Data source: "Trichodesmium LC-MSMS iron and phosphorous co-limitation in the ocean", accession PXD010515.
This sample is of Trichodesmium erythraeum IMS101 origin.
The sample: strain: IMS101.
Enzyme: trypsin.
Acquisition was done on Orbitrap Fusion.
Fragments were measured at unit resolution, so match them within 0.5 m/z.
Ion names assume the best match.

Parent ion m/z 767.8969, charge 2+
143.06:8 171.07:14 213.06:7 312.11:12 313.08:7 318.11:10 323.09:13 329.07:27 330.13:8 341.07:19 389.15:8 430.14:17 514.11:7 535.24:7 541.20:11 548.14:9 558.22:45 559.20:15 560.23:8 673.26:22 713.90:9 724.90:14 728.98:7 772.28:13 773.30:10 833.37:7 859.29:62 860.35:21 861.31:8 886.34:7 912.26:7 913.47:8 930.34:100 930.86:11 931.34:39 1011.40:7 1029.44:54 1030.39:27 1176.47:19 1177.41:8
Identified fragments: 329.07 y3 | 430.14 y4 | 558.22 y5 | 673.26 y6 | 772.28 y7 | 859.29 y8 | 930.34 y9 | 1029.44 y10 | 1176.47 y11 | 171.07 b2 | 312.11 y3-17 | 541.20 y5-17 | 912.26 y9-18 | 913.47 y9-17 | 1011.40 y10-18 | 341.07 b4-18 | 143.06 a2 | 559.20 y5 13C | 860.35 y8 13C | 1030.39 y10 13C | 1177.41 y11 13C
Candidate sequences:
1. GLSTFVASVDQTPGR | 99%
Modifications: none; Chemical formula: C66H107N19O23; Mass error: +0.3 ppm; Share of listed intensity explained: 72%; Bond coverage: 10 of 14; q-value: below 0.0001; Measured neutral mass: 1533.779 Da; Order not shown by the fragments: G1-L2, S3-T4, P13-R15